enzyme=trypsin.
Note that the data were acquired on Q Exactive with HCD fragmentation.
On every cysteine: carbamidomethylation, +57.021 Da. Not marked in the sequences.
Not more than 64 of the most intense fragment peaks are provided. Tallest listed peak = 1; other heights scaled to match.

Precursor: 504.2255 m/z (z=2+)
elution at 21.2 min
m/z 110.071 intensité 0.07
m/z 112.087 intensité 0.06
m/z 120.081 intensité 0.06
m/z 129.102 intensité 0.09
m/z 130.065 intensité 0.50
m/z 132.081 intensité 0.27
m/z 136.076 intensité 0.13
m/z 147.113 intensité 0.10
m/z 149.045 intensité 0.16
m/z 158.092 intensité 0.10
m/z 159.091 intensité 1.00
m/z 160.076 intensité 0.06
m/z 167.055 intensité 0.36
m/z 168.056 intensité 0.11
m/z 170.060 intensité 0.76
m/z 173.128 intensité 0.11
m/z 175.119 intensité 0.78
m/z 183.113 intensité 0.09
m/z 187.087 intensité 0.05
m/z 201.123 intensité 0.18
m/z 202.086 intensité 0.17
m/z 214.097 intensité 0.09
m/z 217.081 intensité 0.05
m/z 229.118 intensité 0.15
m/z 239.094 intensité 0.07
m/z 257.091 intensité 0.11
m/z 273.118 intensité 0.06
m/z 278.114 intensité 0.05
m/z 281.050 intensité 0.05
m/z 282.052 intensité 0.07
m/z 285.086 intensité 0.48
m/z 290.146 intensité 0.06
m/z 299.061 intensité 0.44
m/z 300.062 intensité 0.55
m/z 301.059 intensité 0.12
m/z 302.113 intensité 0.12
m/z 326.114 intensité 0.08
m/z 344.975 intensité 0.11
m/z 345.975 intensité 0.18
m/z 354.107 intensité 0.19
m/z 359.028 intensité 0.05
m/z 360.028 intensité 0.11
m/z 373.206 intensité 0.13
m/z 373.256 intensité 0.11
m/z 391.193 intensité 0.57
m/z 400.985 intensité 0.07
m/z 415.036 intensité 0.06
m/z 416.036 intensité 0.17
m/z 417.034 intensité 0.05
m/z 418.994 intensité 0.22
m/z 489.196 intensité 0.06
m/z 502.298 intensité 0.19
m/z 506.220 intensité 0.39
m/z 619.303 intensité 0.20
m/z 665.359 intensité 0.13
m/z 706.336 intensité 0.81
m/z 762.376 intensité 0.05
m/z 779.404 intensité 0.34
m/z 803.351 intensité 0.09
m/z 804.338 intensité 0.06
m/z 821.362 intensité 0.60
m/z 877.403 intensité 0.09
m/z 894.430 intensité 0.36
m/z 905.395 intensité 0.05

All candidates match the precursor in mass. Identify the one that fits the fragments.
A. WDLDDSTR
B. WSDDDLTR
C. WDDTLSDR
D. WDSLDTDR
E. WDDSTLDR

The answer is D, WDSLDTDR. The matched b and y ions number 4 for A, 3 for B, 5 for C, 8 for D and 5 for E.

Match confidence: high, 99%
Interpreted peaks: [(112.087, "imm(R-NH3)"), (158.092, "y1-NH3"), (159.091, "imm(W)"), (175.119, "y1"), (273.118, "y2-NH3"), (290.146, "y2"), (302.113, "b2"), (391.193, "y3"), (489.196, "y4-NH3"), (506.220, "y4"), (619.303, "y5"), (706.336, "y6"), (803.351, "y7-H2O"), (804.338, "y7-NH3"), (821.362, "y7")]